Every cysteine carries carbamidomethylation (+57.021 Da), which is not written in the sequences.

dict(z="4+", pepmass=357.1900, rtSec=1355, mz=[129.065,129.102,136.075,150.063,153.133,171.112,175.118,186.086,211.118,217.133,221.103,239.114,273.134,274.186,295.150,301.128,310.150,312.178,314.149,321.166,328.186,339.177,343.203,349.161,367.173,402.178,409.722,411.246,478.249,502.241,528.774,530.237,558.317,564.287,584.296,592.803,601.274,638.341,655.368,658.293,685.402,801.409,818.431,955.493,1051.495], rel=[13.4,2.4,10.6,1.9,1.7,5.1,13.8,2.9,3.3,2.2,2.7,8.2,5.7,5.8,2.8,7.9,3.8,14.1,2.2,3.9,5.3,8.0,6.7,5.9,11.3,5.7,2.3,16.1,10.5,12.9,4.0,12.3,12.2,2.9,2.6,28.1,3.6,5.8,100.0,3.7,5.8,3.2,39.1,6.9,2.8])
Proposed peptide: LGAGATHYPFVHR (very high)
Mods: none
Calculated monoisotopic mass: 1424.7313 Da
Precursor error: -0.3 ppm
Explained intensity: 81%
Backbone bonds with an ion: 11 of 12
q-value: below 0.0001
Organism: Ferrimicrobium acidiphilum
Observed mass: 1424.731 Da
Marked peaks:
mz,ion
175.118,y1
312.178,y2
411.246,y3
558.317,y4
655.368,y5
328.186,y5++
818.431,y6
409.722,y6++
955.493,y7
478.249,y7++
528.774,y8++
564.287,y9++
592.803,y10++
171.112,b2
295.150,y2-NH3
638.341,y5-NH3
801.409,y6-NH3
584.296,y10-NH3++
129.065,internal-GA
186.086,internal-GAG
211.118,internal-TH-CO
221.103,internal-TH-H2O
239.114,internal-TH
273.134,internal-HY-CO
301.128,internal-HY
310.150,internal-ATH
367.173,internal-GATH
402.178,internal-THY
136.075,immonium Y

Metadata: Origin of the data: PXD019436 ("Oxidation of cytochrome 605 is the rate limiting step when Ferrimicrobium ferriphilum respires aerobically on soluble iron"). The sample material stems from Ferrimicrobium acidiphilum DSM 19497. Sample details: strain: DSM 19497; material: cells. Proteins were cut into peptides with trypsin. MS/MS on Orbitrap Fusion, fragmentation by HCD.